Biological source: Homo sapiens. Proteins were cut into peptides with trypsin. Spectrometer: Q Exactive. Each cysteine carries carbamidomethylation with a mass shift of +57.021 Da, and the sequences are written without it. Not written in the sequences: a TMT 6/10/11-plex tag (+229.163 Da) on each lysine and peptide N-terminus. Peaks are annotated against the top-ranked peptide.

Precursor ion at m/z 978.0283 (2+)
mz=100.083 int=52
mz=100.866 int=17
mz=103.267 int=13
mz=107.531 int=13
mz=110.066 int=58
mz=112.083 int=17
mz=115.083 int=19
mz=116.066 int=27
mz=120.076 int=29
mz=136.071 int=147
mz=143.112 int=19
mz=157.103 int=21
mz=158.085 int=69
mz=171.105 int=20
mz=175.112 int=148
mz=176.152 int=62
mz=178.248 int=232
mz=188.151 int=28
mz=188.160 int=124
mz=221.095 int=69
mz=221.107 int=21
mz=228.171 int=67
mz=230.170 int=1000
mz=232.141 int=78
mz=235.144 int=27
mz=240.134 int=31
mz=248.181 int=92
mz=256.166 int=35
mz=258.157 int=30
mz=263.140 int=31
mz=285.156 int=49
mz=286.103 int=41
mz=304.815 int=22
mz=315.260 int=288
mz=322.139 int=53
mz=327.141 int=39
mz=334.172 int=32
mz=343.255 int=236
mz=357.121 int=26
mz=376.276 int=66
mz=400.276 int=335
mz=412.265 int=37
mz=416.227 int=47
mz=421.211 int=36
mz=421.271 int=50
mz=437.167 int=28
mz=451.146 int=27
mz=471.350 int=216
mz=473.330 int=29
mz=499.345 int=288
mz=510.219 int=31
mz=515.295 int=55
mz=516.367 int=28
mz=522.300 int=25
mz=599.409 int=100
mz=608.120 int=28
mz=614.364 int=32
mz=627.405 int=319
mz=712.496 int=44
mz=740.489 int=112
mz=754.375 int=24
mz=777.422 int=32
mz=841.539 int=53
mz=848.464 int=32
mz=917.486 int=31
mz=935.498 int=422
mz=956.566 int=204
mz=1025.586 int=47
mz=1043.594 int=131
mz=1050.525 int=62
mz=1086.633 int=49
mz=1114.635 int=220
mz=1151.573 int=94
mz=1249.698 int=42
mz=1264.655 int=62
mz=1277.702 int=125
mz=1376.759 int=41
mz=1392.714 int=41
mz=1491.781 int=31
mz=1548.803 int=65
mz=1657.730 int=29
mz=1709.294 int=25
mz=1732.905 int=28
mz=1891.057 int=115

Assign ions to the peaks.
230.170 [intact tag], 258.157 [y2-CH4SO+], 285.156 [int(GVQ)], 315.260 [a1+], 322.139 [int(SAY)], 343.255 [b1+], 400.276 [b2+], 416.227 [y4-CH4SO+], 421.211 [int(SAYV)], 437.167 [int(DSAY)], 471.350 [a3+], 499.345 [b3+], 515.295 [y5-CH4SO+], 599.409 [a4+], 614.364 [y6-CH4SO+], 627.405 [b4+], 712.496 [a5+], 740.489 [b5+], 777.422 [y7-CH4SO+], 841.539 [b6+], 848.464 [y8-CH4SO+], 935.498 [y9-CH4SO+], 956.566 [b7+], 1025.586 [b8-H2O+], 1043.594 [b8+], 1050.525 [y10-CH4SO+], 1086.633 [a9+], 1114.635 [b9+], 1151.573 [y11-CH4SO+], 1249.698 [a10+], 1264.655 [y12-CH4SO+], 1277.702 [b10+], 1376.759 [b11+], 1392.714 [y13-CH4SO+], 1491.781 [y14-CH4SO+], 1548.803 [y15-CH4SO+]

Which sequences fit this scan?
1. IGVQLTDSAYVVASM[+15.9949]R (firm)

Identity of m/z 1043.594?
That peak, m/z 1043.594, is b8+: the first 8 residues (IGVQLTDS), charge 1+.

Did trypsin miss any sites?
None were missed.

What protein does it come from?
Phosphoenolpyruvate carboxykinase [GTP], mitochondrial (PCK2, Q16822), residues 174 to 189.